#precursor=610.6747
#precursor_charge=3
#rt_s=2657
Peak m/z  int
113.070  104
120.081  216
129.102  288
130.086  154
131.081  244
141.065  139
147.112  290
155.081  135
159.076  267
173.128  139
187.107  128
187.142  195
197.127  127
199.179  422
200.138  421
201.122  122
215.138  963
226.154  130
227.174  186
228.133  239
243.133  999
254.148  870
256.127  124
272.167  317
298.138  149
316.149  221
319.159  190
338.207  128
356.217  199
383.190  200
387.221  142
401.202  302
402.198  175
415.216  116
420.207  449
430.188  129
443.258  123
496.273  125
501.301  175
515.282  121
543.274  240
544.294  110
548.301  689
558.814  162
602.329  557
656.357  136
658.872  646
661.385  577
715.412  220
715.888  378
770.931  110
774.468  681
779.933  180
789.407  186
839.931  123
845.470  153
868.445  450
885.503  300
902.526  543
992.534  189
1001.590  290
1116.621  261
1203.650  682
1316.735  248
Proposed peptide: GTIEILSDVQLIKTGDK [99%]
Modifications: none
Bonds covered: 14 of 16
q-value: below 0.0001
Stretches of unproven order: G1-T2, G15-D16
Interpreted peaks: 129.102 [y1-H2O] | 130.086 [y1-NH3] | 131.081 [a2] | 141.065 [b2-H2O] | 147.112 [y1] | 159.076 [b2] | 173.128 [int LS-CO] | 187.142 [int TI-CO] | 197.127 [int TI-H2O] | 199.179 [int IL-CO] | 200.138 [int VQ-CO] | 201.122 [int LS] | 215.138 [int TI] | 227.174 [int IL] | 228.133 [int VQ] | 243.133 [int IE] | 254.148 [b3-H2O] | 298.138 [int LSD-H2O] | 316.149 [int LSD] | 319.159 [y3] | 338.207 [int IEI-H2O] | 356.217 [int IEI] | 383.190 [b4-H2O] | 401.202 [b4] | 402.198 [y4-H2O] | 415.216 [int LSDV] | 420.207 [y4] | 430.188 [int SDVQ] | 443.258 [y8-NH3(2+)] | 496.273 [b5-H2O] | 501.301 [y9(2+)] | 548.301 [y5] | 558.814 [y10(2+)] | 602.329 [y11(2+)] | 658.872 [y12(2+)] | 661.385 [y6] | 715.412 [y13(2+)] | 770.931 [y14-H2O(2+)] | 774.468 [y7] | 779.933 [y14(2+)] | 885.503 [y8-NH3] | 902.526 [y8] | 1001.590 [y9] | 1116.621 [y10] | 1203.650 [y11] | 1316.735 [y12]

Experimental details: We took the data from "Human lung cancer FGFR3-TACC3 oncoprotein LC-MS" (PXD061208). Source species: Homo sapiens. Digestion was done with trypsin. Peptides were fragmented with HCD and the spectra were recorded on Orbitrap Exploris 480.